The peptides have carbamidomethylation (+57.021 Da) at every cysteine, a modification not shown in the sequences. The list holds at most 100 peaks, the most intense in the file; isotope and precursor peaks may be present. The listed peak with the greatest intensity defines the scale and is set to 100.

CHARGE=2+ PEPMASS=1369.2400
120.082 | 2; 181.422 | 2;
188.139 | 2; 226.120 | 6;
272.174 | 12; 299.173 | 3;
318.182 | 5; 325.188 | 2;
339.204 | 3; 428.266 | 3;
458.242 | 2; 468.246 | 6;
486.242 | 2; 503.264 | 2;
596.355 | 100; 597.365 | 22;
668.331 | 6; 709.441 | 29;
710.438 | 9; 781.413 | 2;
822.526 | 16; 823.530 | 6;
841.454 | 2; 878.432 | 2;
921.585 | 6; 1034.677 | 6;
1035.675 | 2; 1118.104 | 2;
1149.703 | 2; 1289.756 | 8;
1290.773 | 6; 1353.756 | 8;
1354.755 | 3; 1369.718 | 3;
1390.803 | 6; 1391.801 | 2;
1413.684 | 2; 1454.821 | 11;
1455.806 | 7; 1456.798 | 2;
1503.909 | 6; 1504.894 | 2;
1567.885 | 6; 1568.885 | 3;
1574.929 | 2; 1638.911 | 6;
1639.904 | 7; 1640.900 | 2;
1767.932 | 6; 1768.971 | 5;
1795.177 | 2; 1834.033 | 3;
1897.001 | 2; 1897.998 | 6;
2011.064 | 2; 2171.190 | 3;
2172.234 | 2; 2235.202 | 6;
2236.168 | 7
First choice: GFLGQPQLEEALTGM(ox)DLVIIPAGVPR
Probability: 0.99
PTMs: oxidation on M15
Chemical formula: C123H201N31O37S
Calculated mass: 2736.4520 Da
Error: +4.9 ppm
Explained intensity: 80%
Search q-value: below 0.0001
Neutral mass: 2736.465 Da
Residues whose order the peaks leave open: G1-L3, G4-Q5, P6-L8, G14-M15, P21-A22, G23-V24, P25-R26
Fragment annotation:
- 120.082: immonium F
- 226.120: int. QP
- 272.174: y2
- 299.173: int. LGQ
- 318.182: b3
- 325.188: int. PAGV
- 339.204: int. PQL
- 428.266: y4
- 468.246: int. PQLE
- 486.242: b5-NH3
- 503.264: b5
- 596.355: y6
- 668.331: int. PQLEEA
- 709.441: y7
- 710.438: y7 isotope
- 822.526: y8
- 823.530: y8 isotope
- 841.454: b8
- 921.585: y9
- 1034.677: y10
- 1035.675: y10 isotope
- 1118.104: y21 2+
- 1149.703: y11
- 1289.756: y13-CH4SO
- 1353.756: y13
- 1354.755: y13 isotope
- 1390.803: y14-CH4SO
- 1391.801: y14-CH4SO isotope
- 1454.821: y14
- 1567.885: y15
- 1568.885: y15 isotope
- 1574.929: y16-CH4SO
- 1638.911: y16
- 1639.904: y16 isotope
- 1640.900: y16 2nd isotope
- 1767.932: y17
- 1897.001: y18
- 1897.998: y18 isotope
- 2011.064: b19-H2O
- 2235.202: y21

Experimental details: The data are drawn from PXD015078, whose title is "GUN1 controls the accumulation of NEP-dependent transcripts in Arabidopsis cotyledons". The biological material was derived from Arabidopsis thaliana. Soluble protein extracts from 6-day-old seedlings grown on plates with or without the plastid translation inhibitor lincomycin were analysed by DDA proteomics to find chloroplast transit peptide fragments. Wild type and gun1 mutants were compared; the runs here are wild type (Col-0) only. The sample: strain: Col-0; genotype: wild type; material: seedlings (cotyledons); treatment: lincomycin; time: 6 days after sowing; extract: soluble protein fraction. Protease: trypsin. Instrument: Q Exactive.